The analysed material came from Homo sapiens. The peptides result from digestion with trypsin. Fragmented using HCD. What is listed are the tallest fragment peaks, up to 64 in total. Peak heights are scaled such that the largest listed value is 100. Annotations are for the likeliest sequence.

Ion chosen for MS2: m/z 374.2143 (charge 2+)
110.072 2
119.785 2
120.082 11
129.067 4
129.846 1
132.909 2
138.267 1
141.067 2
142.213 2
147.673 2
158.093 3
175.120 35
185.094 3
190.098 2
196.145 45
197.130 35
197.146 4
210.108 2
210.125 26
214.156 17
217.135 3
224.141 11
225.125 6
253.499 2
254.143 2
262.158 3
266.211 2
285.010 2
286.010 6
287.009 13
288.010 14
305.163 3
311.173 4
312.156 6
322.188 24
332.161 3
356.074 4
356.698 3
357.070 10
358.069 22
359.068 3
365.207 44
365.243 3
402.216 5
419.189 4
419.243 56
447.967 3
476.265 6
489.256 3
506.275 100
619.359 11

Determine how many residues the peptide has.
The peptide is 6 residues long.

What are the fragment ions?
y1 = 175.120, y2 = 322.188, y3 = 419.243, y4 = 506.275, y5 = 619.359, y1-NH3 = 158.093, y2-NH3 = 305.163, y3-NH3 = 402.216, b2-H2O = 224.141, b2-NH3 = 225.125, b3-H2O = 311.173, b3-NH3 = 312.156, a2 = 214.156, precursor-H2O^2 = 365.207, internal SP = 185.094, internal SPF = 332.161, Imm-F = 120.082

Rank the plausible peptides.
QLSPFR
Confidence in the match: secure, 99%
Could also be: n/a

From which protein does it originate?
Protein Wnt-9b (WNT9B, O14905), residues 227 to 232.

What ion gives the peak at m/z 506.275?
The peak at m/z 506.275 is the ion y4, which here means the last 4 residues (SPFR), charge 1+.

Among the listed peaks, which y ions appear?
y1, y2, y3, y4 and y5.